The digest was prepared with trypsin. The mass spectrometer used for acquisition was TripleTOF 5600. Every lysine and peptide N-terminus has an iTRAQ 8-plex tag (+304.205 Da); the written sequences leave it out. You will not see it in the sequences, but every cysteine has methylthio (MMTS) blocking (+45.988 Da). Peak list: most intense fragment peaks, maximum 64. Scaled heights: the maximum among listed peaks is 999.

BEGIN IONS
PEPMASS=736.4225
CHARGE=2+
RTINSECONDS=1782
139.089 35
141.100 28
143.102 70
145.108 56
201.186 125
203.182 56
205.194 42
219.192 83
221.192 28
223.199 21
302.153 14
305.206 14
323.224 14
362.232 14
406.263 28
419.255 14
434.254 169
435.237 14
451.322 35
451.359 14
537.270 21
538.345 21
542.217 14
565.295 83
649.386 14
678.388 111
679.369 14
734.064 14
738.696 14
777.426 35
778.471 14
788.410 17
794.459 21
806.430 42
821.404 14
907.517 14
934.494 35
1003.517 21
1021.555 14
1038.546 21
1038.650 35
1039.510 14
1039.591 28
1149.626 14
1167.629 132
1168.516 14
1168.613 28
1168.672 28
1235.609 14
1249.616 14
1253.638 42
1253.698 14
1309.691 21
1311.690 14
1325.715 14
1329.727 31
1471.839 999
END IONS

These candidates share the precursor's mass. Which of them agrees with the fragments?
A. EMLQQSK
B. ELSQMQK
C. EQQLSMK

A, EMLQQSK.

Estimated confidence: near certain, 99%
Ion assignments:
451.322 → y1 +K
538.345 → y2 +S
794.459 → y4 +QQ
434.254 → b1 +E
565.295 → b2 +M
678.388 → b3 +L
806.430 → b4 +Q
934.494 → b5 +Q
649.386 → y3-NH3
777.426 → y4-NH3
1021.555 → y6-NH3
1003.517 → b6-H2O
406.263 → a1
1471.839 → precursor